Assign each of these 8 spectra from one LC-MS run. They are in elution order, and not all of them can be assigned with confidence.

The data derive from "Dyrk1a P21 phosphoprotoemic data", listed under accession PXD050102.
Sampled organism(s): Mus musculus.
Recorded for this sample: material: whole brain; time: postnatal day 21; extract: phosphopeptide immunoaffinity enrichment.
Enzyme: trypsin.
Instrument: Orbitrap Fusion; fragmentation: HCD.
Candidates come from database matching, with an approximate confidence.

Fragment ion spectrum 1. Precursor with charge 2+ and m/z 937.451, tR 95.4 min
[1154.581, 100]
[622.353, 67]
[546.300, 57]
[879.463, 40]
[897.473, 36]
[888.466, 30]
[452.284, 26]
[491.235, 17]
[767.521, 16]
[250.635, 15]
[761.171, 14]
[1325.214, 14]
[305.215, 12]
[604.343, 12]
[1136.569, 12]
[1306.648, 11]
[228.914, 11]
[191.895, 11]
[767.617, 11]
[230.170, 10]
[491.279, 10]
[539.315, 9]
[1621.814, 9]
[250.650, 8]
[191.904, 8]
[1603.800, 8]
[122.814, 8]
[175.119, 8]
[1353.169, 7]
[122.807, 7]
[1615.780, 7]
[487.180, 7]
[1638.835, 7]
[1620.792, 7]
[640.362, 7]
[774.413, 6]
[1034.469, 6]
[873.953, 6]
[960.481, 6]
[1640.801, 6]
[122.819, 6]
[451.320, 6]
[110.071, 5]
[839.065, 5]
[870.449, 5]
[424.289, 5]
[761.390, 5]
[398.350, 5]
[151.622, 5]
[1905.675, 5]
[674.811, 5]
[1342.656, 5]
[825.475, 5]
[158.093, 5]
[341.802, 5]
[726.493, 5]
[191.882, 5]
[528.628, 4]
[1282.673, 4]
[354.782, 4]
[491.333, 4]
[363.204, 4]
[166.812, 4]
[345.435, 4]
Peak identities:
175.119 → y1
546.300 → y6
774.413 → y8
960.481 → y10
1154.581 → y12
452.284 → b1
539.315 → b2
158.093 → y1-NH3
1136.569 → y12-H2O
622.353 → b3-H3PO4
424.289 → a1
888.466 → parent-H3PO4²⁺
305.215 → cleaved tag
Suggested sequence: [TMTpro]-FST[Phospho]PPGELDGGISGR (very high)
Modified residues: a TMTpro tag on the N-terminus and phosphorylation on T3
Protein match: BCL11 transcription factor A (Bcl11a, Q9QYE3)

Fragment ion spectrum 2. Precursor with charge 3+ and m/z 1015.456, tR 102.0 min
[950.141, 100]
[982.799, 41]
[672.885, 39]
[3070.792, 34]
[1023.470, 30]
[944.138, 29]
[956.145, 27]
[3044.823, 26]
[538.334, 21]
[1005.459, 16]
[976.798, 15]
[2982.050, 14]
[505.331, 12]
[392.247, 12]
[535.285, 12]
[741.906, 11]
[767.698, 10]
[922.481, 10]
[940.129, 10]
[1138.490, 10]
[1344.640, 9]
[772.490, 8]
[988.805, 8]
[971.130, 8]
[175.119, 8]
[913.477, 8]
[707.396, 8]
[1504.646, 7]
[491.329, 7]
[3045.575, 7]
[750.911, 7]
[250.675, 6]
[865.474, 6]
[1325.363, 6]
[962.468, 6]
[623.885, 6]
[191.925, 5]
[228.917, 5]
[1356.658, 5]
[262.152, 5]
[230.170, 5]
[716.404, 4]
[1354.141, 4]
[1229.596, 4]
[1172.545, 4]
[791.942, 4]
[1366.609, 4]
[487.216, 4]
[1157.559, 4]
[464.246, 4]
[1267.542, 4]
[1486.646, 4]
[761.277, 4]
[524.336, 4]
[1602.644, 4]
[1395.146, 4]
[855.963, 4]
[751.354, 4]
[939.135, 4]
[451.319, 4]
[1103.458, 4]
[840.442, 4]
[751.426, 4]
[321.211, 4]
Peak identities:
175.119 → y1
262.152 → y2
464.246 → y4
535.285 → y5
751.354 → y7
1023.470 → y10
1138.490 → y11
1267.542 → y12
1366.609 → y13
392.247 → b1
505.331 → b2
772.490 → b5
538.334 → b7²⁺
672.885 → b10²⁺
1005.459 → y10-H2O
1602.644 → y15-H3PO4
707.396 → b11-H3PO4²⁺
962.468 → b15-H3PO4²⁺
982.799 → parent-H3PO4³⁺
Suggested sequence: [TMTpro]-SLPAVFRPGDS[Phospho]S[Phospho]VEDGQSSEATTSR (very high)
Modified residues: a TMTpro tag on the N-terminus, phosphorylation on S11 and phosphorylation on S12
Protein match: Small G protein signaling modulator 1 (Sgsm1, Q8BPQ7)

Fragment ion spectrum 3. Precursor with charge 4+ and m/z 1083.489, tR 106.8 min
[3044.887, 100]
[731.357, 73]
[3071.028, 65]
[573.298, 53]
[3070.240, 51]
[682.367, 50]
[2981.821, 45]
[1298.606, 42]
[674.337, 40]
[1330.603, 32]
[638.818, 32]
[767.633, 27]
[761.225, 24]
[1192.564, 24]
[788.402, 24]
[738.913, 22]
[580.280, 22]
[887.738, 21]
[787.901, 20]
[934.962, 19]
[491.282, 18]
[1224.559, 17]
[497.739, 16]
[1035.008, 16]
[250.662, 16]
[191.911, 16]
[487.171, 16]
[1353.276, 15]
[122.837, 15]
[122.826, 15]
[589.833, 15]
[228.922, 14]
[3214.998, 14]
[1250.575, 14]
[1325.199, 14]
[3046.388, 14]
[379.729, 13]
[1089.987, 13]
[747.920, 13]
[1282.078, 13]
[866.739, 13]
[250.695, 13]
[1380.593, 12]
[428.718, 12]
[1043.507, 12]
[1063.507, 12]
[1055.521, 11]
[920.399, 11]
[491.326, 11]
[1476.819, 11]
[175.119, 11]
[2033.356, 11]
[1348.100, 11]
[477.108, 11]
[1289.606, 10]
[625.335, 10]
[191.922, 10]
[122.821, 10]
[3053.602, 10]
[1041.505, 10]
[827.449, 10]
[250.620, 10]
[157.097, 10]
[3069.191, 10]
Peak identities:
175.119 → y1
573.298 → y5
1089.987 → y20²⁺
428.718 → b4²⁺
638.818 → b8²⁺
674.337 → b9²⁺
731.357 → b10²⁺
787.901 → b11²⁺
934.962 → y18-H3PO4²⁺
1224.559 → y23-H3PO4²⁺
379.729 → b4-H3PO4²⁺
580.280 → b7-H2O²⁺
589.833 → b8-H3PO4²⁺
682.367 → b10-H3PO4²⁺
1476.819 → b11-H3PO4
738.913 → b11-H3PO4²⁺
788.402 → b11²⁺ 13C
Suggested sequence: [TMTpro]-RLS[Phospho]DSSFVANLPNGYM[Oxidation]PDLQRPESSSSSPAS[Phospho]PATER (moderate) / [TMTpro]-RLS[Phospho]DSSFVANLPNGYM[Oxidation]PDLQRPESSSSS[Phospho]PASPATER (very low)
Positional isomers that this scan does not fully resolve.

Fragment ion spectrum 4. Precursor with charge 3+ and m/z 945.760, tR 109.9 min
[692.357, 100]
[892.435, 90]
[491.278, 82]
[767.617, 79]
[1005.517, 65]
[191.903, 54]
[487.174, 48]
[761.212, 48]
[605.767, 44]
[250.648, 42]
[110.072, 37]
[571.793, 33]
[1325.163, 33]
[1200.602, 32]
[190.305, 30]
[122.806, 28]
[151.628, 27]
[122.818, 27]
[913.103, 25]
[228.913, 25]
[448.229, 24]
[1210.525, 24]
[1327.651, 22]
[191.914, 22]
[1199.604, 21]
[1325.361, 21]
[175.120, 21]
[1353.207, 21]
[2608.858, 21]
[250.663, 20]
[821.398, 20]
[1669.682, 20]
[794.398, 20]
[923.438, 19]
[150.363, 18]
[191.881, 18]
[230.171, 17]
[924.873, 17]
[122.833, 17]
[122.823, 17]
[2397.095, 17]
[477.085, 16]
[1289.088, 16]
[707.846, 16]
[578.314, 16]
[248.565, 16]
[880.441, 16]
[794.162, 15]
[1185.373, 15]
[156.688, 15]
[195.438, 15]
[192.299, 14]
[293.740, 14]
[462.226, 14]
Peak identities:
175.120 → y1
692.357 → y5
821.398 → y6
892.435 → y7
1005.517 → y8
571.793 → y9²⁺
1199.604 → y10
1327.651 → y11
707.846 → y12²⁺
491.278 → b2
578.314 → b3
794.398 → b5-H3PO4
923.438 → b6-H3PO4
1210.525 → b9-H3PO4
913.103 → parent-H3PO4³⁺
110.072 → H immonium
1200.602 → y10 13C
Suggested sequence: [TMTpro]-ADSFS[Phospho]EGDDLSQGHLAEPC[Carbamidomethyl]FLR (very high)
Modified residues: a TMTpro tag on the N-terminus, phosphorylation on S5 and carbamidomethylation on C19
Protein match: Brain-enriched guanylate kinase-associated protein (Begain, Q68EF6)

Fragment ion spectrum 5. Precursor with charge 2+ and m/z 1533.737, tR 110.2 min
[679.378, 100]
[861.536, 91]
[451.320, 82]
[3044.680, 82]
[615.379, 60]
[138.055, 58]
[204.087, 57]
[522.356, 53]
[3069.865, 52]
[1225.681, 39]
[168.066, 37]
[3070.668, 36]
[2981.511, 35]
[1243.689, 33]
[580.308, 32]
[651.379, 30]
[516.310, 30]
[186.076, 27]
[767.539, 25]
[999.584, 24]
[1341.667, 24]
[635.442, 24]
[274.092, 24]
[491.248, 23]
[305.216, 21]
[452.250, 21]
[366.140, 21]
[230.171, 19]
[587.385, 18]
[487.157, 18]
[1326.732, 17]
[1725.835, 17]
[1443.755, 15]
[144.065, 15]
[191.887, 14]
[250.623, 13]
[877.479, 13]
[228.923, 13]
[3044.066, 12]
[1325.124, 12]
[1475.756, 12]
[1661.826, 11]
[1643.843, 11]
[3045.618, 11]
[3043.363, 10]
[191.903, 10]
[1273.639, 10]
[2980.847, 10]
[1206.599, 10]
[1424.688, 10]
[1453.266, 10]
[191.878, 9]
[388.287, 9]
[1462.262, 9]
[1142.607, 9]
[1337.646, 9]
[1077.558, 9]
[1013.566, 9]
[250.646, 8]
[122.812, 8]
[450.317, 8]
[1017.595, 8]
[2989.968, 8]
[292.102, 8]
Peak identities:
451.320 → y1
522.356 → y2
635.442 → y3
861.536 → y5
1341.667 → y9
452.250 → b1
580.308 → b2
679.378 → b3
877.479 → b5
1077.558 → b7
1206.599 → b8
1337.646 → b9
1725.835 → b13
1017.595 → y7-H3PO4
1243.689 → y9-H3PO4
516.310 → b2-CH4SO
615.379 → b3-CH4SO
1013.566 → b7-CH4SO
1142.607 → b8-CH4SO
1273.639 → b9-CH4SO
651.379 → a3
305.216 → cleaved tag
Suggested sequence: [TMTpro]-M[Oxidation]QVPTAEEMSSLTPESS[Phospho]PELAK[TMTpro] (moderate) / [TMTpro]-M[Oxidation]QVPTAEEMSSLTPES[Phospho]SPELAK[TMTpro] (very low)
Positional isomers that this scan does not fully resolve.
Protein match: Serine/threonine-protein kinase BRSK1 (Brsk1, Q5RJI5)

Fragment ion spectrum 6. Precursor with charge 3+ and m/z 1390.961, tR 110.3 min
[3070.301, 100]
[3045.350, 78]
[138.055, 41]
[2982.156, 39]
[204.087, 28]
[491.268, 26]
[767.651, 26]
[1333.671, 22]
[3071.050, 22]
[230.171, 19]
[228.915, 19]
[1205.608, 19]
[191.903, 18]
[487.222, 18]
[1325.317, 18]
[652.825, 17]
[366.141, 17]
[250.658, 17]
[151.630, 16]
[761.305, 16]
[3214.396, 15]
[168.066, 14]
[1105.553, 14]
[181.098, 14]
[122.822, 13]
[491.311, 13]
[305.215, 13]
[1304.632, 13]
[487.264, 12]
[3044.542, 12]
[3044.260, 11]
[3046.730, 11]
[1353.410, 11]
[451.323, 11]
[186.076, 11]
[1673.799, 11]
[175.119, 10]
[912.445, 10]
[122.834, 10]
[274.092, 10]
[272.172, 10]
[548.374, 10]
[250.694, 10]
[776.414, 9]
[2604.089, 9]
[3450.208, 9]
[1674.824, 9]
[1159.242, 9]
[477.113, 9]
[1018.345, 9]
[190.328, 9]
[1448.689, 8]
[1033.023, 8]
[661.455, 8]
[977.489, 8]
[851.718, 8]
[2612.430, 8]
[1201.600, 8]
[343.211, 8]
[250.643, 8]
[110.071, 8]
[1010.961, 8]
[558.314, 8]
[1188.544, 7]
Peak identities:
175.119 → y1
272.172 → y2
343.211 → y3
776.414 → y7
1205.608 → y12
1333.671 → y14
1448.689 → y15
1673.799 → y17
977.489 → b7
1105.553 → b9
1304.632 → b11
305.215 → cleaved tag
Suggested sequence: [TMTpro]-EDAGTQAGAQAC[Carbamidomethyl]VSVAVS[Phospho]PM[Oxidation]S[Phospho]PQDGAGGPAFSFQAAPR (low) / [TMTpro]-EDAGTQAGAQAC[Carbamidomethyl]VS[Phospho]VAVS[Phospho]PM[Oxidation]SPQDGAGGPAFSFQAAPR (very low) / [TMTpro]-EDAGTQAGAQAC[Carbamidomethyl]VS[Phospho]VAVSPM[Oxidation]S[Phospho]PQDGAGGPAFSFQAAPR (very low)
Positional isomers that this scan does not fully resolve.
Protein match: G protein-regulated inducer of neurite outgrowth 1 (Gprin1, Q3UNH4)

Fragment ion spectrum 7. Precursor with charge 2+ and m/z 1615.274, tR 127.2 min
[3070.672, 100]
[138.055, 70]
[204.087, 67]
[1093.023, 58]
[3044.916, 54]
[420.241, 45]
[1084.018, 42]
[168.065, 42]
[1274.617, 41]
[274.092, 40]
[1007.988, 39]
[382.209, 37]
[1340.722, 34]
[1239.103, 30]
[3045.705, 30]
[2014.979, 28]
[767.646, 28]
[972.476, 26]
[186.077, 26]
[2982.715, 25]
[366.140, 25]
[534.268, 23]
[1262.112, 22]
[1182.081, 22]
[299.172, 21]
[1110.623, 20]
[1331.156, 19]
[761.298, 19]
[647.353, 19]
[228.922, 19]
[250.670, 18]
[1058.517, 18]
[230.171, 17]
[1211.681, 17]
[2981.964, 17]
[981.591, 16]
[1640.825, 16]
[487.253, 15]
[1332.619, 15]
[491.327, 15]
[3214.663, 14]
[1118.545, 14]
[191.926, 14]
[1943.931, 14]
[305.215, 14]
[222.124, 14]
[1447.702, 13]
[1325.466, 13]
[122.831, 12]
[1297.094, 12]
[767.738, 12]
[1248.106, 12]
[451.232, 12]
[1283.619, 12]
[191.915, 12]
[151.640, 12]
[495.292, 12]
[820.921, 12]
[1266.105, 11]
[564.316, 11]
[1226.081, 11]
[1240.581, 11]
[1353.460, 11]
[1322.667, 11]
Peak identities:
420.241 → b1
981.591 → b3
1110.623 → b4
1211.681 → b5
1340.722 → b6
1640.825 → b9
1943.931 → b12
972.476 → b12²⁺
2014.979 → b13
1007.988 → b13²⁺
1058.517 → b14²⁺
1297.094 → b18²⁺
1332.619 → b19²⁺
1093.023 → b15-H3PO4²⁺
1248.106 → b18-H3PO4²⁺
1283.619 → b19-H3PO4²⁺
299.172 → internal NAI
382.209 → internal PVNA
495.292 → internal PVNAI
305.215 → cleaved tag
Suggested sequence: [TMTpro]-DK[TMTpro]EETEGNESSEATS[Phospho]PVNAIYSLA (very high)
Modified residues: a TMTpro tag on the N-terminus, a TMTpro tag on K2 and phosphorylation on S15
Protein match: Neurofascin (Nfasc, Q810U3)

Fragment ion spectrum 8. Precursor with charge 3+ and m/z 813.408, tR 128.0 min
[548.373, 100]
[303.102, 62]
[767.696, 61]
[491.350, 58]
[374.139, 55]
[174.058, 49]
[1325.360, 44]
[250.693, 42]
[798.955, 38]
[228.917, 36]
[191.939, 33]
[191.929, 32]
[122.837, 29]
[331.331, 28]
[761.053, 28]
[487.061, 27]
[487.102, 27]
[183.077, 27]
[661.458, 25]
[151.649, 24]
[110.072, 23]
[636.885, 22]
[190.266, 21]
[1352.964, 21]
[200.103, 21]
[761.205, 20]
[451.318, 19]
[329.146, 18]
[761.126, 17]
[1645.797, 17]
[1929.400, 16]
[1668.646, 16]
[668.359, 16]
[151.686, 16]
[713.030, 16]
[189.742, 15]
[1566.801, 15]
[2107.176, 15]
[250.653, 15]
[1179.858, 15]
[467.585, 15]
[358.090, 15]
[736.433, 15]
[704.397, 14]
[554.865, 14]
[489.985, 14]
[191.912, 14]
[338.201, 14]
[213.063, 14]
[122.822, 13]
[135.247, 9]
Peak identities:
451.318 → y1
548.373 → y2
661.458 → y3
636.885 → y8²⁺
174.058 → b1
303.102 → b2
374.139 → b3
798.955 → y12-H3PO4²⁺
329.146 → internal EAQ
110.072 → H immonium
Suggested sequence: [Acetyl]-MEAQELGS[Phospho]PTPTYHLLPK[TMTpro] (low) / [Acetyl]-MEAQELGSPT[Phospho]PTYHLLPK[TMTpro] (very low)
Positional isomers that this scan does not fully resolve.
Protein match: Y+L amino acid transporter 2 (Slc7a6, Q8BGK6)